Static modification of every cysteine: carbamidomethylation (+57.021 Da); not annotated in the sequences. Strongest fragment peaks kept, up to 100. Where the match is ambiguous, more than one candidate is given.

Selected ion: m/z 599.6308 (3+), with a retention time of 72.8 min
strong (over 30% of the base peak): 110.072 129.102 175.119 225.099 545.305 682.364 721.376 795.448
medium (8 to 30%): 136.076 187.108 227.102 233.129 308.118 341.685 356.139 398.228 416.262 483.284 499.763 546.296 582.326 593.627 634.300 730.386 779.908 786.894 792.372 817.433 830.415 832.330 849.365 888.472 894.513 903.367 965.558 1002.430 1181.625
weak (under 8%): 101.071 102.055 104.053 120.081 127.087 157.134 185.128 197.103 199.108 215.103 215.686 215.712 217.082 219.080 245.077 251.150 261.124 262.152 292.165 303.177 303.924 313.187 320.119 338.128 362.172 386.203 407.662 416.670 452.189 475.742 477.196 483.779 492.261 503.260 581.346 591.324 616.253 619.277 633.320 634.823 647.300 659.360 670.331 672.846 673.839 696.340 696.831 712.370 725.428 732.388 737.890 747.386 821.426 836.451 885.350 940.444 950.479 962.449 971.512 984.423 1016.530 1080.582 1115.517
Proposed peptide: HSMPYTDAVLHEIQR [99%]
Mods: none
Elemental formula: C78H121N23O24S
Matched intensity: 66%
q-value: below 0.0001
Measured neutral mass: 1795.871 Da
Stretches of unproven order: none
Assigned peaks:
y_1: 175.119
y_2: 303.177
y_3: 416.262
y_4: 545.305
y_5: 682.364
y_5^2+: 341.685
y_6: 795.448
y_6^2+: 398.228
y_7: 894.513
y_8: 965.558
y_8^2+: 483.284
y_9: 1080.582
y_10: 1181.625
y_10^2+: 591.324
y_11^2+: 672.846
y_12^2+: 721.376
y_13^2+: 786.894
y_14^2+: 830.415
b_2: 225.099
b_3: 356.139
b_4^2+: 227.102
b_5: 616.253
b_7: 832.330
b_7^2+: 416.670
b_8: 903.367
b_8^2+: 452.189
b_9: 1002.430
b_10: 1115.517
y_12-H2O^2+: 712.370
b_3-H2O: 338.128
b_7-H2O^2+: 407.662
b_8-H2O: 885.350
b_9-H2O: 984.423
a_2: 197.103
precursor-H2O^3+: 593.627
int(TD): 217.082
int(SM): 219.080
int(PY-CO): 233.129
int(LH): 251.150
int(PY): 261.124
int(PYT): 362.172
int(PYTD): 477.196
int(PYTDAV): 647.300
immonium Q: 101.071
immonium E: 102.055
immonium M: 104.053
immonium H: 110.072
immonium Y: 136.076
Looks chimeric with: GPDGRPLQEVIMEQAR/3 at m/z 599.31, with y_4 503.260, y_5 634.300, y_6 747.386, b_8 821.426

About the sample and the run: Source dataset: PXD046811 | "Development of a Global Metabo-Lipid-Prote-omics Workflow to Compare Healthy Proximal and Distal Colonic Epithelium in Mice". The sample material stems from Mus musculus. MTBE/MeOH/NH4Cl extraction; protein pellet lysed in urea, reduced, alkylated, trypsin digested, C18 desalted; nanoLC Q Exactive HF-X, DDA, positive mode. Recorded for this sample: genotype: wild type; health: healthy. Cleavage enzyme: trypsin. Precursors were fragmented using HCD; instrument: Q Exactive HF-X.